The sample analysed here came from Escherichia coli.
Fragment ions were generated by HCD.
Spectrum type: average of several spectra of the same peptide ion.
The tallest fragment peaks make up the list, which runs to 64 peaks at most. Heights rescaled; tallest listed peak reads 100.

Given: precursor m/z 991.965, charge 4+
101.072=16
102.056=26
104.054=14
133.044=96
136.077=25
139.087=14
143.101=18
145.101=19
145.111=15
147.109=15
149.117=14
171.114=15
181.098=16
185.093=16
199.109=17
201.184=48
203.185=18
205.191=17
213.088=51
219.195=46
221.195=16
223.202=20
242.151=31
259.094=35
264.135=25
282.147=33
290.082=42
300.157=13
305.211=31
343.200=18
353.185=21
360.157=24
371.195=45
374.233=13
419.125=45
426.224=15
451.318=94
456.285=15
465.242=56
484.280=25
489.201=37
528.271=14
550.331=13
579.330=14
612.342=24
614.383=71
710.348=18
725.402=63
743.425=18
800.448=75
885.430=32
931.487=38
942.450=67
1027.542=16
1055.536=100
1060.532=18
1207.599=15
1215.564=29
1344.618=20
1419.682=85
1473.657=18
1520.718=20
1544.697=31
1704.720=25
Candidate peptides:
1. [iTRAQ8plex]-C[Carbamidomethyl]IFC[Carbamidomethyl]GLC[Carbamidomethyl]EEAC[Carbamidomethyl]P[Oxidation]TTAIQLTPDFEMGEYK[iTRAQ8plex] 0.98
Modifications: an iTRAQ 8-plex tag on the N-terminus, carbamidomethylation on C1, carbamidomethylation on C4, carbamidomethylation on C7, carbamidomethylation on C11, oxidation on P12 and an iTRAQ 8-plex tag on K28
Formula: C157[13C]14H266N40[15N]2O55S5
Theoretical neutral mass: 3963.8323 Da
Explained intensity: 75%
Residues the ladder does not order: I2-F3, P12-L18, P20-D21
Peak identities:
- y1 +K[iTRAQ8plex], 451.32
- y2 +Y, 614.38
- y3 +E, 743.43
- y4 +G, 800.45
- y5 +M, 931.49
- y6 +E, 1060.53
- y7 +F, 1207.60
- y9 +PD, 1419.68
- y9++, 710.35
- y10 +T, 1520.72
- b1 +[iTRAQ8plex]-C[Carbamidomethyl], 465.24
- b3 +IF, 725.40
- b4 +C[Carbamidomethyl], 885.43
- b5 +G, 942.45
- b6 +L, 1055.54
- b7 +C[Carbamidomethyl], 1215.56
- b8 +E, 1344.62
- b9 +E, 1473.66
- b10 +A, 1544.70
- b11 +C[Carbamidomethyl], 1704.72
- a2, 550.33
- a6, 1027.54
- int GL, 171.11
- int TP-H2O, 181.10
- int PD-CO, 185.09
- int TP, 199.11
- int PD, 213.09
- int IQ, 242.15
- int EE, 259.09
- int C[Carbamidomethyl]E, 290.08
- int QLT, 343.20
- int PDF, 360.16
- int C[Carbamidomethyl]EE, 419.13
- int IQLT, 456.29
- int PDFE, 489.20
- immonium Q, 101.07
- immonium E, 102.06
- immonium M, 104.05
- immonium C(cam), 133.04
- immonium Y, 136.08
- intact tag, 305.21